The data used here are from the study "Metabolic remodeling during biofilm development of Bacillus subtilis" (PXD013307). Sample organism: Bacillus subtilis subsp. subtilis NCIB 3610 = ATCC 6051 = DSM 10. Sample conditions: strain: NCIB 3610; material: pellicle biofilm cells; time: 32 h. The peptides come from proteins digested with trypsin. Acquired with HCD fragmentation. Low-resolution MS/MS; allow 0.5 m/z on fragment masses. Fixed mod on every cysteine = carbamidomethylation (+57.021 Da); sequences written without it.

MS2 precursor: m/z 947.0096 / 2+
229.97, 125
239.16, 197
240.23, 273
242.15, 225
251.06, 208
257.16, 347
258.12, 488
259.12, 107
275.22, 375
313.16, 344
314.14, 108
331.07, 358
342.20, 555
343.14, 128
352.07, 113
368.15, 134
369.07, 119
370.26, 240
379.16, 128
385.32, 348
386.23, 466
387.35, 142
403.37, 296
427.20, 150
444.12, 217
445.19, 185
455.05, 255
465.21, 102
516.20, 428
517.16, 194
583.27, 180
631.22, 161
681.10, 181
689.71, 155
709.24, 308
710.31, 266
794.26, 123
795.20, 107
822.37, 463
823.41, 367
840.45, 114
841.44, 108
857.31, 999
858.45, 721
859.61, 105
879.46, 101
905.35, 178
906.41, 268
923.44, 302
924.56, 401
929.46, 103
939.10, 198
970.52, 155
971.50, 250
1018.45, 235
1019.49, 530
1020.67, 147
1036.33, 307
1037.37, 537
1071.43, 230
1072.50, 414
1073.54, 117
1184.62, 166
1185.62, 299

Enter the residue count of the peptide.
16 residues in total.

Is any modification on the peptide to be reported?
The answer is no.

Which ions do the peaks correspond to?
275.22 is y2 | 516.20 is y4 | 631.22 is y5 | 857.31 is y7 | 970.52 is y8 | 1071.43 is y9 | 1184.62 is y10 | 331.07 is b3 | 444.12 is b4 | 709.24 is b6 | 822.37 is b7 | 923.44 is b8 | 257.16 is y2-H2O | 313.16 is b3-H2O | 427.20 is b4-NH3 | 905.35 is b8-H2O | 906.41 is b8-NH3 | 1018.45 is b9-H2O | 1019.49 is b9-NH3 | 517.16 is y4 iso1 | 1020.67 is b9-NH3 iso1

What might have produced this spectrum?
TTQLQHLTLPEDIQQK (confident, 99%)

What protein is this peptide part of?
Uncharacterized protein YojN (yojN, O31850), residues 10 to 25.

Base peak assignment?
The m/z 857.31 peak is y7, meaning the last 7 residues (PEDIQQK), charge 1+.

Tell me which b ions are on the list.
b3, b4, b6, b7 and b8.